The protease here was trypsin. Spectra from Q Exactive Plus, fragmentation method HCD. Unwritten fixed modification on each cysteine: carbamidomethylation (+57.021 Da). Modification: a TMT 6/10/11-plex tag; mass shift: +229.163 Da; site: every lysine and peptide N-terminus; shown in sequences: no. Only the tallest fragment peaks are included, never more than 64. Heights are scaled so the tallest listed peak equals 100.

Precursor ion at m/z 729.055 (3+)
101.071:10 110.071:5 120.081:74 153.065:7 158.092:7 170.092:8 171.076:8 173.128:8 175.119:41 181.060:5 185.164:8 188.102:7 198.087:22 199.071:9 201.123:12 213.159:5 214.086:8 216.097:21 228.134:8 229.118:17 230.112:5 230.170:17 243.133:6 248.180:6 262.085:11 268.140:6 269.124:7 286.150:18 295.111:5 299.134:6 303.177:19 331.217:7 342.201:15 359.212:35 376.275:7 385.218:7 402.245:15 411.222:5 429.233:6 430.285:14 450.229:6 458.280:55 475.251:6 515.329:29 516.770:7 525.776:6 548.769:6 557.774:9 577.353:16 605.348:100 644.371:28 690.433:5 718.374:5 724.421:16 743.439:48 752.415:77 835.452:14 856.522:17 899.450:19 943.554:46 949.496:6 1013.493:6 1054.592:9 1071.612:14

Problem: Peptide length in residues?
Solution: It has 16 residues.

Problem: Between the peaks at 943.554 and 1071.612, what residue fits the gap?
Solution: With a residue mass of 128.059, glutamine (Q) matches the gap of 128.058.

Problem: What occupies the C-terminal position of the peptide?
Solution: R, that is, arginine.

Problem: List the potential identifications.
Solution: {"EVFFM(+15.99)NTQSIVQ(+0.98)LVQR": "99%"}

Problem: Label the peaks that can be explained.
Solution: 175.119 (y1); 303.177 (y2); 402.245 (y3); 515.329 (y4); 644.371 (y5); 743.439 (y6); 856.522 (y7); 943.554 (y8); 1071.612 (y9); 359.212 (b1); 458.280 (b2); 605.348 (b3); 752.415 (b4); 899.450 (b5); 1013.493 (b6); 158.092 (y1-NH3); 286.150 (y2-NH3); 385.218 (y3-NH3); 1054.592 (y9-NH3); 835.452 (b5-CH4SO); 949.496 (b6-CH4SO); 331.217 (a1); 430.285 (a2); 577.353 (a3); 724.421 (a4); 173.128 (SI-CO internal); 185.164 (IV-CO internal); 188.102 (NT-CO internal); 198.087 (NT-H2O internal); 201.123 (SI internal); 213.159 (IV internal); 216.097 (NT internal); 228.134 (VQ internal); 229.118 (VQ(+0.98) internal); 230.112 (TQ internal); 243.133 (Q(+0.98)L internal); 262.085 (M(+15.99)N internal); 295.111 (FM(+15.99) internal); 342.201 (IVQ(+0.98) internal); 429.233 (SIVQ(+0.98) internal); 101.071 (Imm-Q); 120.081 (Imm-F); 230.170 (cleaved tag)

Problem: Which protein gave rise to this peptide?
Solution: Acetyl-CoA carboxylase 1 (Acaca, Q5SWU9), residues 958 to 973; the same sequence is also encoded elsewhere (other genes: 1).

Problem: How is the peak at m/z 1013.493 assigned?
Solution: The peak at m/z 1013.493 comes from b6, that is, the first 6 residues (EVFFMN), charge 1+.

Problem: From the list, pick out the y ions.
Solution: y1, y2, y3, y4, y5, y6, y7, y8 and y9.

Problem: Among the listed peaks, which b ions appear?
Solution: b1, b2, b3, b4, b5 and b6.